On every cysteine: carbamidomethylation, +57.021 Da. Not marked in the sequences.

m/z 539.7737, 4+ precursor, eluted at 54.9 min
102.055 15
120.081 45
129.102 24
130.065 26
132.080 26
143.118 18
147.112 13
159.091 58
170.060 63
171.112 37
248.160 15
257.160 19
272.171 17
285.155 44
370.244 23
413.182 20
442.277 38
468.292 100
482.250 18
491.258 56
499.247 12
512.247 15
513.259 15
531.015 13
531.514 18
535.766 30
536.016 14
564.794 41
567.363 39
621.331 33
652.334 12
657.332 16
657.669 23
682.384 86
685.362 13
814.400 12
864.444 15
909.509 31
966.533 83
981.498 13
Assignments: imm(E) at 102.055, imm(F) at 120.081, y1-H2O at 129.102, y1 at 147.112, imm(W) at 159.091, y2 at 248.160, b3-NH3 at 413.182, y8-H2O 2+ at 482.250, y8 2+ at 491.258, b4-NH3 at 512.247, y9 2+ at 564.794, y10 2+ at 621.331, y16 3+ at 657.332, y16 3+ isotope at 657.669, y11 2+ at 685.362, y13 2+ at 814.400, y8 at 981.498
Peptide call: WDKVEEQLFPLRDDHTK
P(correct): 0.99
Monoisotopic mass: 2155.0698 Da | Cleavages seen: 8 of 16 | Protein match: RNA polymerase II subunit A C-terminal domain phosphatase (CTDP1, Q9Y5B0) | Residues: 718-734 | Organism: Homo sapiens | Measured neutral mass: 2155.066 Da

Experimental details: Sample species: Homo sapiens. The sample: extract: whole proteome; method: triplex SILAC (light/medium/heavy), basic reversed-phase fractionation, Q Exactive; silac mix: light lenalidomide 1 uM, medium lenalidomide 10 uM, heavy DMSO; fraction: 06. The enzyme used for digestion was trypsin. How were the ions fragmented? By HCD.